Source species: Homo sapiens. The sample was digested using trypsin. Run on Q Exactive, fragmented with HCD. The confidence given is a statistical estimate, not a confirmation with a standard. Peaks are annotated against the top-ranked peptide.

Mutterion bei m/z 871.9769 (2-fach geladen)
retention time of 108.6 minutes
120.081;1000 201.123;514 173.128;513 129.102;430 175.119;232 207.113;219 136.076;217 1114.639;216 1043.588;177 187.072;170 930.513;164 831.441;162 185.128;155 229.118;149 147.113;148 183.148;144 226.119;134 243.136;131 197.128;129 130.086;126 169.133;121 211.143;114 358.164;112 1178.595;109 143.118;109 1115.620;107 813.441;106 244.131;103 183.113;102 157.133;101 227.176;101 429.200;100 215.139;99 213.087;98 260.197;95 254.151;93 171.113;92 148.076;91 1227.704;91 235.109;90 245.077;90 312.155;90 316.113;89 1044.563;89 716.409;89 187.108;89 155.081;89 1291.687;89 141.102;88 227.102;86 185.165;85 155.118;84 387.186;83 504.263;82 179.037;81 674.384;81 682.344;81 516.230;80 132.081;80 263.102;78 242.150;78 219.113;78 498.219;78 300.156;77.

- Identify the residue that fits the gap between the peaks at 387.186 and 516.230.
  A residue mass of 129.043, that of glutamate (E), matches the observed gap of 129.044.

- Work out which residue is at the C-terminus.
  Leucine or isoleucine (L/I)

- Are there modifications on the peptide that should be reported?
  No modification to report.

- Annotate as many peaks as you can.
  * 173.13 = a2
* 183.11 = b2-H2O
* 201.12 = b2
* 254.15 = b3-H2O
* 260.20 = y2
* 300.16 = internal-LAD
* 316.11 = internal-ADE
* 358.16 = internal-DEL
* 387.19 = b4
* 429.20 = internal-LADE
* 498.22 = b5-H2O
* 504.26 = y4
* 516.23 = b5
* 682.34 = b7-H2O
* 716.41 = y6
* 813.44 = b8
* 831.44 = y7
* 930.51 = y8
* 1043.59 = y9
* 1114.64 = y10
* 1227.70 = y11

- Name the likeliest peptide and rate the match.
  SLADELALVDVLEDKL
Posterior probability: 0.99

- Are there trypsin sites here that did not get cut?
  1, after K15.

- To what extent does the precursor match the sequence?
  That is an error of +2.5 ppm, since the calculated m/z is 871.9747.

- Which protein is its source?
  L-lactate dehydrogenase B chain (LDHB, P07195), residues 44 to 59.